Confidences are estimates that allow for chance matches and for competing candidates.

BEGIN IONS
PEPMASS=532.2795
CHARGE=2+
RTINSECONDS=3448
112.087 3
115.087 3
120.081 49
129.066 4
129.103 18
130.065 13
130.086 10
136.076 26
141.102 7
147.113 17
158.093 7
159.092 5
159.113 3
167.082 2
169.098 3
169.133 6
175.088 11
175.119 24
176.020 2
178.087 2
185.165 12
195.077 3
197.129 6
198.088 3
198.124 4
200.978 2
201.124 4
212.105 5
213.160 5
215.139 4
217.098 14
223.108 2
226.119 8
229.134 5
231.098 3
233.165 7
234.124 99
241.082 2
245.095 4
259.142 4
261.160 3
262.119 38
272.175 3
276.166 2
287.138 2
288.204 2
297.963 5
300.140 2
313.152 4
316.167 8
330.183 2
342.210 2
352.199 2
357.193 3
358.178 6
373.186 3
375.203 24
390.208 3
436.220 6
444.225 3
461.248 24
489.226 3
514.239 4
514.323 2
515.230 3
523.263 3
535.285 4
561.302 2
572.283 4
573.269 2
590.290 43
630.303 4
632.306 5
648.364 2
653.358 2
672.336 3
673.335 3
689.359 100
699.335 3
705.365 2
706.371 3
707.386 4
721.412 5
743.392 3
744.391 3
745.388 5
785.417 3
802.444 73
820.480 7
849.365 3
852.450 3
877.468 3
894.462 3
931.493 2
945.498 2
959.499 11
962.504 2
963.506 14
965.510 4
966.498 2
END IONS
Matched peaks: 175.119 (y1 +R) | 276.166 (y2 +T) | 390.208 (y3 +N) | 461.248 (y4 +A) | 590.290 (y5 +E) | 689.359 (y6 +V) | 802.444 (y7 +I) | 262.119 (b2 +NF) | 375.203 (b3 +I) | 158.093 (y1-NH3) | 259.142 (y2-NH3) | 373.186 (y3-NH3) | 444.225 (y4-NH3) | 572.283 (y5-H2O) | 573.269 (y5-NH3) | 287.138 (y5-NH3++) | 672.336 (y6-NH3) | 785.417 (y7-NH3) | 931.493 (y8-H2O) | 245.095 (b2-NH3) | 357.193 (b3-H2O) | 358.178 (b3-NH3) | 234.124 (a2) | 185.165 (internal IV-CO) | 213.160 (internal IV) | 233.165 (internal FI-CO) | 261.160 (internal FI) | 112.087 (R-NH3 immonium) | 120.081 (F immonium)
ID: NFIVEANTR
P(correct): 0.99
PTMs: none
Elemental formula: C46H74N14O15
Intensity explained: 61%
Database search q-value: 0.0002
From protein: Brain tumor protein (A0A8R2R2J8)

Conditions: The sample was prepared from Bombyx mori. Digested with trypsin. Recorded with HCD fragmentation (instrument: Orbitrap Exploris 480).